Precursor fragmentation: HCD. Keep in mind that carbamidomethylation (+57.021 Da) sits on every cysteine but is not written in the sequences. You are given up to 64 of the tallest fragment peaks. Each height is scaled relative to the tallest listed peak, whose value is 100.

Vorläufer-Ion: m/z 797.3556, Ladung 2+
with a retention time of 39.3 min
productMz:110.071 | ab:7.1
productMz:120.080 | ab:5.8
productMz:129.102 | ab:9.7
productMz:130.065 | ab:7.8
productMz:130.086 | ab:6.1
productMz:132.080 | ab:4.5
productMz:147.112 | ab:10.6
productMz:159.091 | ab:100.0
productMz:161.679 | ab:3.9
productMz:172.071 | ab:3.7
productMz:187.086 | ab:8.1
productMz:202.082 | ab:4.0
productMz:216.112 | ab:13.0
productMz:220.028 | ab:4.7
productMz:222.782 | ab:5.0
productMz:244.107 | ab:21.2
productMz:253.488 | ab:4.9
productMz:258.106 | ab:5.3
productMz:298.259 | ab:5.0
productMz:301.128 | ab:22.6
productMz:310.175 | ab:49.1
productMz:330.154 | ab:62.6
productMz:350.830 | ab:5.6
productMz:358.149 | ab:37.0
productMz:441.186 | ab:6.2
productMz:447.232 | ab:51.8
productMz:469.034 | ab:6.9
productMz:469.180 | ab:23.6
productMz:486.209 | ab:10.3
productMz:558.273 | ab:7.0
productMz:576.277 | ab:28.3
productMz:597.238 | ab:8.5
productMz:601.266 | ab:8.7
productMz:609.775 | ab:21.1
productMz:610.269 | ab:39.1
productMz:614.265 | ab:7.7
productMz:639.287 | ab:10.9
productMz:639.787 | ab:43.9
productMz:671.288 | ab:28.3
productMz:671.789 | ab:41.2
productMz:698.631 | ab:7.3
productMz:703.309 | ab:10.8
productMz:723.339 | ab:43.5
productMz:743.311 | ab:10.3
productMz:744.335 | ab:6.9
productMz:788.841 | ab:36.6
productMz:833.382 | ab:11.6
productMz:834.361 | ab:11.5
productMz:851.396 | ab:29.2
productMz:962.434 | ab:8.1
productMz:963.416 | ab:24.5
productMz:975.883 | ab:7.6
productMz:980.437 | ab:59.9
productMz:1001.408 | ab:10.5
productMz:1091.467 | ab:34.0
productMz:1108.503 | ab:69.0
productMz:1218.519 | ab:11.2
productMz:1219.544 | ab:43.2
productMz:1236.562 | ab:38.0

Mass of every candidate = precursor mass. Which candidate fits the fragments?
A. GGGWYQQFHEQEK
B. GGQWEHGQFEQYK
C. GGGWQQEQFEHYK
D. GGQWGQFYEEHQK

Final answer: C, GGGWQQEQFEHYK.

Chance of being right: 99%
Interpreted peaks:
159.091,imm(W)
1108.503,y8+
330.154,a4+
980.437,y7+
447.232,y3+
310.175,y2+
723.339,y5+
1219.544,y9-NH3+
610.269,y9-NH3++
1236.562,y9+
358.149,b4+
788.841,parent-NH3++
1091.467,y8-NH3+
851.396,y6+
576.277,y4+
963.416,y7-NH3+
469.180,b5-NH3+
301.128,internal HY
244.107,internal GW
609.775,y9-H2O++
216.112,internal GW-CO
833.382,y6-H2O+
703.309,y10-NH3++
147.112,y1+
1001.408,b9-NH3+
743.311,b7+
486.209,b5+
129.102,y1-H2O+
597.238,b6-NH3+
962.434,y7-H2O+
614.265,b6+
110.071,imm(H)
558.273,y4-H2O+
130.086,y1-NH3+
120.080,imm(F)
258.106,internal QE
172.071,b3+